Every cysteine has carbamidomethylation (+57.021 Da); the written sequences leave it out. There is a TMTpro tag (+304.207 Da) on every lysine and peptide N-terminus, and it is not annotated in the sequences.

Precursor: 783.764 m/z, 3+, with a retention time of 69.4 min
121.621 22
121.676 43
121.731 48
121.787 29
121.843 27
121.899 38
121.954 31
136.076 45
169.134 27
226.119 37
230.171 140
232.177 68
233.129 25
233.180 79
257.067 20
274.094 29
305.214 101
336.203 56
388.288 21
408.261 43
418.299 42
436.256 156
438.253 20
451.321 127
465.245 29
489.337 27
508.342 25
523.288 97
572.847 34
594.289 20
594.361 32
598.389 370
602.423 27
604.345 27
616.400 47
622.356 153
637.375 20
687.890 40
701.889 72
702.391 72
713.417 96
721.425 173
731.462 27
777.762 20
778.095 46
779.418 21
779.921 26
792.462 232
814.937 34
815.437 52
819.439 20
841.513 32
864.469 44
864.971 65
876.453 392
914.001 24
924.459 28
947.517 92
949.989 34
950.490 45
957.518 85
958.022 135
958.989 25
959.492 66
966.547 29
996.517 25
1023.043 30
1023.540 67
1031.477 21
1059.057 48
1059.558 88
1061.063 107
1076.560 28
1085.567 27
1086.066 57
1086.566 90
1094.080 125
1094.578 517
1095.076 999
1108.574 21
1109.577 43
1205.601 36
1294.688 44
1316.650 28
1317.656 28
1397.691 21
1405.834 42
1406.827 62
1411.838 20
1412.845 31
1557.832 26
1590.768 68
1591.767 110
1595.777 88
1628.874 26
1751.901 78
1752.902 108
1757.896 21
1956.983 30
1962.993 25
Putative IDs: {"MSVVAPVREEYADFK": "99%"}
Mods: only the fixed ones; Chemical formula: C94[13C]14H171N21[15N]4O30S; Theoretical neutral mass: 2348.2695 Da; Share of listed intensity explained: 44%; Cleavages seen: 11 of 14; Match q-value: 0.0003; Source protein: Reticulon-4 (Rtn4, Q99P72); Residues: 357-371; Species: Mus musculus
Interpreted peaks: 136.076 imm Y, 305.214 cleaved tag, 408.261 a1, 436.256 b1, 451.321 y1, 523.288 b2, 572.847 b8++, 594.361 a3, 598.389 y2, 604.345 b3-H2O, 622.356 b3, 701.889 b10++, 702.391 b10++ 13C, 713.417 y3, 721.425 b4, 777.762 parent-H2O+++, 778.095 parent-NH3+++, 779.418 y10++, 779.921 y10++ 13C, 792.462 b5, 814.937 y11++, 815.437 y11++ 13C, 864.469 y12++, 864.971 y12++ 13C, 876.453 b13++, 914.001 y13++, 947.517 y5, 949.989 b14++, 950.490 b14++ 13C, 957.518 y14++, 958.022 y14++ 13C, 1076.560 y6, 1205.601 y7, 1557.832 y10, 1628.874 y11, 1751.901 b13, 1752.902 b13 13C

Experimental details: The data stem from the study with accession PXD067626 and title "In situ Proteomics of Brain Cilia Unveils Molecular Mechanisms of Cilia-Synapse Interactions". Sampled organism(s): Mus musculus. Conditions of this sample: extract: streptavidin-enriched biotinylated proteins; fraction: fraction 6. Cleavage enzyme: trypsin. The fragments were produced by HCD.